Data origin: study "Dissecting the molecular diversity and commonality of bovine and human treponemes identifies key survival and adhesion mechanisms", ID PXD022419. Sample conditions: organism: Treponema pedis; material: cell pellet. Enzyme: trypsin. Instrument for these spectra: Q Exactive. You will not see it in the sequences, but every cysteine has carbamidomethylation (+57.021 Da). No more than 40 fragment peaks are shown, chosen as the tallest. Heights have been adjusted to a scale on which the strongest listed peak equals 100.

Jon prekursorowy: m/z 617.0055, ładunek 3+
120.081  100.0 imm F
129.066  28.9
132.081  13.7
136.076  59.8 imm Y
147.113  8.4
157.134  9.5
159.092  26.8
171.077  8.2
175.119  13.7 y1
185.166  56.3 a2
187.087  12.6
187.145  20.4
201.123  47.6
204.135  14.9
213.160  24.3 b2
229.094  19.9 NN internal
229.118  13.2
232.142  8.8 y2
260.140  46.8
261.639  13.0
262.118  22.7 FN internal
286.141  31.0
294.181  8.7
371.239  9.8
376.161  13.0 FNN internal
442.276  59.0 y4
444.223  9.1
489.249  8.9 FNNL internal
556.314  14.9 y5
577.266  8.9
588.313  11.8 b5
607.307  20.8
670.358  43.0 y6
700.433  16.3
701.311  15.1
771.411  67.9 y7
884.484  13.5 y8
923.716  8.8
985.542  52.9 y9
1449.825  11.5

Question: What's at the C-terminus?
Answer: Arginine (R)

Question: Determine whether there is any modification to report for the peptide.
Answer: No modification to report.

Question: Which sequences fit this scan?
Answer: IVFNNLYTITNNPIGR
Probability: 99%

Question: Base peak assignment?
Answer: The peak at m/z 120.081 comes from imm F, that is, the immonium ion of phenylalanine.

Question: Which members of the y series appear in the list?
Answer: y1, y2, y4, y5, y6, y7, y8 and y9.